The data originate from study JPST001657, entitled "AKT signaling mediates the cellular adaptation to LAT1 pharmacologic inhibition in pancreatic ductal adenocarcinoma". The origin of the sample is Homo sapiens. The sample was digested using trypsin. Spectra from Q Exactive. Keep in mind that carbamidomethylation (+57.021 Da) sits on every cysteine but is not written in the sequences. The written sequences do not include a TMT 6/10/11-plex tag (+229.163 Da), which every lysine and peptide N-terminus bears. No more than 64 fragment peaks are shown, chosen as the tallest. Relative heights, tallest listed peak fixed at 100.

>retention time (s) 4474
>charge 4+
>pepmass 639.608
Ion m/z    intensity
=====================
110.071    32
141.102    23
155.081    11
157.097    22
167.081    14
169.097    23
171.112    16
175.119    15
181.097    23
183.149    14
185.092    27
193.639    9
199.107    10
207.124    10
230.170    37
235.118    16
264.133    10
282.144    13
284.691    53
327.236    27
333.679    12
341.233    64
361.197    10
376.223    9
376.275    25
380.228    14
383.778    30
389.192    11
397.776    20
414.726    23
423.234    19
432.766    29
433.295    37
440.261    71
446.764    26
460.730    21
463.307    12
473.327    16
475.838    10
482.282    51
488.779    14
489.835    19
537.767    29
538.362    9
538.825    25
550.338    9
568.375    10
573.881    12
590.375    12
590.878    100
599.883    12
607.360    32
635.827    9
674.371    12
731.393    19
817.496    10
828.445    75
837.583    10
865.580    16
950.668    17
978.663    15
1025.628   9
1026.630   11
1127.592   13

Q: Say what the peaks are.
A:
  110.071 imm(H)
  141.102 internal PA-CO
  155.081 internal PG
  157.097 internal PS-CO
  167.081 internal PS-H2O
  169.097 internal PA
  171.112 internal PT-CO
  175.119 y1
  181.097 internal PT-H2O
  185.092 internal PS
  193.639 b1++
  199.107 internal PT
  207.124 internal PH-CO
  230.170 tag ion
  235.118 internal PH
  264.133 internal PSP-H2O
  282.144 internal PSP
  284.691 b3-H3PO4++
  333.679 b3++
  341.233 b4-H3PO4++
  389.192 internal PGPH
  397.776 b5-H3PO4++
  414.726 y8++
  423.234 y4-NH3
  433.295 b6-H3PO4++
  440.261 y4
  446.764 b5++
  482.282 b6++
  489.835 b7-H3PO4++
  538.362 b8-H3PO4++
  538.825 b7++
  568.375 b3-H3PO4
  573.881 b9-H3PO4++
  674.371 y6
  731.393 y7
  828.445 y8
  865.580 b6-H3PO4
  978.663 b7-H3PO4
  1127.592 y11

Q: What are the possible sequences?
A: RLS[+79.9663]LLALPAPSPTTPGPHPPAR
How sure: very high
Also possible: -

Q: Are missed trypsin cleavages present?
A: It contains 1, located after R1.

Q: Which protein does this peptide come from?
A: Membrane-associated phosphatidylinositol transfer protein 2 (PITPNM2, Q9BZ72), residues 870 to 891.

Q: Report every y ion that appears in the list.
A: y1, y4, y6, y7, y8 and y11.